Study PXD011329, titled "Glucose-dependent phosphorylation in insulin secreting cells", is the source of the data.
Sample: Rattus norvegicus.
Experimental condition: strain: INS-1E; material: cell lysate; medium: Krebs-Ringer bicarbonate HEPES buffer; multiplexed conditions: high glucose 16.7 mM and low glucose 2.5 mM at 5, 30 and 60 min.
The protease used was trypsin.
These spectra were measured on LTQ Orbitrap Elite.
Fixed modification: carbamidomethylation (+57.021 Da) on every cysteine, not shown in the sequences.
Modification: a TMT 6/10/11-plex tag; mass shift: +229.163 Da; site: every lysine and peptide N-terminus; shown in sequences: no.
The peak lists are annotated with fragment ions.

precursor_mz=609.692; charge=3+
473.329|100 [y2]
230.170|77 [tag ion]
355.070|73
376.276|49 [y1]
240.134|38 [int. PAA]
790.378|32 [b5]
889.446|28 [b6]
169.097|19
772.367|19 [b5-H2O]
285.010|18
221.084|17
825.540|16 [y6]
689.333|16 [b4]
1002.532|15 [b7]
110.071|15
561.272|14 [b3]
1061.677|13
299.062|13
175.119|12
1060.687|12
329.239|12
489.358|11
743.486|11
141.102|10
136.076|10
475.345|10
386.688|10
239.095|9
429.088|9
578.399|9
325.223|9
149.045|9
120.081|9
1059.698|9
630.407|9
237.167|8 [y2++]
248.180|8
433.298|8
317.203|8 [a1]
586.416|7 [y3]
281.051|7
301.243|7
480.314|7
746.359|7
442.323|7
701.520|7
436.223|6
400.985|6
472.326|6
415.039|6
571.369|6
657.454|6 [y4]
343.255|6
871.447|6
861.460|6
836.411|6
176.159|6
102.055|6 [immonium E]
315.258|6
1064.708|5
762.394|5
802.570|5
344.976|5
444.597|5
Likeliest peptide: DSEQTVIPAAIPK
Est. probability: 99%
Competing matches: none found
Chemical formula: C76[13C]8H141N17[15N]2O25 | Calculated mass: 1826.0555 Da | Share of listed intensity explained: 47% | Bonds covered: 9 of 12 | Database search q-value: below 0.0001 | Precursor neutral mass: 1826.054 Da | Residues the ladder does not order: D1-E3, P8-A9